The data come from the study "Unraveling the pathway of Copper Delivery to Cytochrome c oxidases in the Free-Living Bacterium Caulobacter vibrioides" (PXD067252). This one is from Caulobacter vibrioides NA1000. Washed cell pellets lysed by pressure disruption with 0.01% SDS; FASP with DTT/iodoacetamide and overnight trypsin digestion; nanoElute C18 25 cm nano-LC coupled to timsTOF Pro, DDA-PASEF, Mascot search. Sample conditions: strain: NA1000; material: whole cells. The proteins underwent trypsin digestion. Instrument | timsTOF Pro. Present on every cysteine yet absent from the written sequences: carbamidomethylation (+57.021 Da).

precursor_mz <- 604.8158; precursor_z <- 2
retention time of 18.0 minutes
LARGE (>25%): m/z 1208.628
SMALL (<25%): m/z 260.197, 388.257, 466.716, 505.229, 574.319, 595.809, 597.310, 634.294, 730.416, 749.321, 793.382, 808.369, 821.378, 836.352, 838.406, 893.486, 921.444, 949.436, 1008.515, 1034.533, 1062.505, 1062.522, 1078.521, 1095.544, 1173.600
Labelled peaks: 260.197 [y2 +LK]; 388.257 [y3 +Q]; 574.319 [y5 +GE]; 730.416 [y6 +R]; 893.486 [y7 +Y]; 1008.515 [y8 +D]; 1095.544 [y9 +S]; 821.378 [b7]; 949.436 [b8 +Q]; 1062.522 [b9 +L]; 1078.521 [y9-NH3]; 793.382 [a7]; 921.444 [a8]; 1034.533 [a9]; 595.809 [precursor-H2O²⁺]; 1208.628 [precursor]
Potential peptides:
  ISDYRGEQLK, probability 99%
Theoretical neutral mass: 1207.6197 Da; Intensity explained: 91%; Cleavages seen: 8 of 9; Neutral mass: 1207.617 Da; Order not shown by the fragments: G6-E7